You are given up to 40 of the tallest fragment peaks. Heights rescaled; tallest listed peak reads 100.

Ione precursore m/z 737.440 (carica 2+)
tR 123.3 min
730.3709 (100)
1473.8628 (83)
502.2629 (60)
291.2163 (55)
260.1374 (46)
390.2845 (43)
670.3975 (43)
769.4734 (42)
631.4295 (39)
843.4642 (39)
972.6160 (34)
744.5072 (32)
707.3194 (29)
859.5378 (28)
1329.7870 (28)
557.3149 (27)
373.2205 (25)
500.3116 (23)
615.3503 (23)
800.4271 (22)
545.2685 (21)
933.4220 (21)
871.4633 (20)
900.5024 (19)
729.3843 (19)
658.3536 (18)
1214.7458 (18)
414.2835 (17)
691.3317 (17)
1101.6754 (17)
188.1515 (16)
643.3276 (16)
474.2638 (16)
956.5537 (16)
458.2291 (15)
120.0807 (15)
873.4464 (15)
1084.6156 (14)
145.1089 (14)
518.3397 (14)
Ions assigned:
145.1089,intact tag
260.1374,b1
291.2163,y1
373.2205,b2
390.2845,y2
474.2638,a3
502.2629,b3
518.3397,y3
615.3503,b4
631.4295,y4
730.3709,b5
744.5072,y5
843.4642,b6
859.5378,y6
956.5537,b7
972.6160,y7
1084.6156,b8
1101.6754,y8
1214.7458,y9
Best candidate: [iTRAQ4plex]-DLELDILQVK[iTRAQ4plex]
Conf.: high
Modifications: an iTRAQ 4-plex tag on the N-terminus and an iTRAQ 4-plex tag on K10
Molecular formula: C61[13C]6H116N14[15N]2O20
Calculated monoisotopic mass: 1472.8694 Da
Share of listed intensity explained: 55%
Backbone bonds with an ion: 9 of 9
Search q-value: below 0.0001
Source protein: Dihydrolipoamide acetyltransferase component of pyruvate dehydrogenase complex (DN052_00385, A0A2W1KQM0)
Residues: 172-181
Order taken from the database: none

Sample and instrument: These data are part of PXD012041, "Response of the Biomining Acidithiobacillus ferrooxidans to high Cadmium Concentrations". Source organism: Acidithiobacillus ferrooxidans ATCC 53993. The study asks how the biomining acidophile Acidithiobacillus ferrooxidans ATCC 53993 copes with high cadmium concentrations. Cells grown without cadmium, cells adapted to 100 mM CdSO4 and cells given a 60 min shock in 75 mM CdSO4 were compared by iTRAQ 4-plex quantitative proteomics. The three labelled samples were pooled into one mix, which was injected three times as technical replicates. Sample details: strain: ATCC 53993; material: cells; itraq mix: control (114), adapted to 100 mM CdSO4 (115), 60 min shock in 75 mM CdSO4 (116). The digesting enzyme was trypsin. Data were collected on TripleTOF 5600.